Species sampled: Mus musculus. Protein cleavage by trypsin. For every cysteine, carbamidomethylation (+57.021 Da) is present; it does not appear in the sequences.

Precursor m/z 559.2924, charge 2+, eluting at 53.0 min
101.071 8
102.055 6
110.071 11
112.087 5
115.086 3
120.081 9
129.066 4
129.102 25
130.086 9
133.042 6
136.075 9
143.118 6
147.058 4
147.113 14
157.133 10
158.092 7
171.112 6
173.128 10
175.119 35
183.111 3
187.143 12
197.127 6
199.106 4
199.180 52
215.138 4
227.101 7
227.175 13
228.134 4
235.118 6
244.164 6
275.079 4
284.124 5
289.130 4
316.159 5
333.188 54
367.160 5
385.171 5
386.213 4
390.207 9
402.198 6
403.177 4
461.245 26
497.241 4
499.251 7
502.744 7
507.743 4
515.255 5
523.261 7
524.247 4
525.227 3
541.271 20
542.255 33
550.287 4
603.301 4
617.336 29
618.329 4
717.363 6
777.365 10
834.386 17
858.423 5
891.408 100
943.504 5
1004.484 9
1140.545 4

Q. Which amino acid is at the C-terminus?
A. Arginine, i.e. R.

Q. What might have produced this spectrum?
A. LLGGCGVASAGR (0.99)

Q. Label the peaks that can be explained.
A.
y1 175.119
y4 390.207
y5 461.245
y7 617.336
y8 777.365
y9 834.386
y10 891.408
y11 1004.484
y11^2 502.744
b2 227.175
y1-NH3 158.092
a2 199.180
precursor-H2O^2 550.287
internal-AG-CO 101.071
internal-AG 129.066
internal-LG-CO 143.118
internal-LG 171.112
internal-LGG 228.134
internal-GGC 275.079
Imm-R-NH3 112.087
Imm-C(cam) 133.042

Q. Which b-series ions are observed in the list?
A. b2.

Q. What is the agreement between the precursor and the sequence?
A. The theoretical value, m/z 559.2928, yields a relative error of -0.7 ppm.

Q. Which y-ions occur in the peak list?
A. y1, y4, y5, y7, y8, y9, y10 and y11.